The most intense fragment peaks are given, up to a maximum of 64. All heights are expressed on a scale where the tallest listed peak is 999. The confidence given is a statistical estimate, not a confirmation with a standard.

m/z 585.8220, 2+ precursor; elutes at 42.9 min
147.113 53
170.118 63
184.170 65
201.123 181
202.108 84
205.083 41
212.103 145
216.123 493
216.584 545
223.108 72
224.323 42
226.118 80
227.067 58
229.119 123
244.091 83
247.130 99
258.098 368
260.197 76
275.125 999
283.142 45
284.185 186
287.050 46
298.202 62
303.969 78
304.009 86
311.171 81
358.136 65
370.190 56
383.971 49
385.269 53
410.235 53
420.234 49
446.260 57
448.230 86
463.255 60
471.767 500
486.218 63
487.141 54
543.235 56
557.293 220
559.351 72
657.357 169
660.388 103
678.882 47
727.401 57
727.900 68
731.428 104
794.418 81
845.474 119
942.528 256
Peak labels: 147.113 (y1 +K), 260.197 (y2 +I), 446.260 (y4 +GE), 559.351 (y5 +I), 660.388 (y6 +T), 731.428 (y7 +A), 845.474 (y8 +N), 942.528 (y9 +P), 471.767 (y9^2), 229.119 (b2 +VE), 463.255 (y9-17^2), 201.123 (a2), 283.142 (internal-PNA)
Best candidate: VEPNATIGEIK [near certain, 99%]
Mass error: +0.2 ppm
Explained intensity: 26%
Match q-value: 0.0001
Protein's organism: Danio rerio
Neutral mass: 1169.629 Da

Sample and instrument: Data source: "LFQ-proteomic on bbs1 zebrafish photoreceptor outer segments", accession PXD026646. Organism(s): Danio rerio. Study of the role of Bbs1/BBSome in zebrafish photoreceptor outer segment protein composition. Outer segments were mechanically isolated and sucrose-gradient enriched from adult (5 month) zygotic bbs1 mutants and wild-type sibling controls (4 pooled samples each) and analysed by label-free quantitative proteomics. Conditions of this sample: material: photoreceptor outer segments (retina); genotype: bbs1 knockout; time: adult, 5 months; extract: sucrose gradient enriched outer segments. The digesting enzyme was trypsin. Fragmentation: HCD; instrument: Q Exactive HF.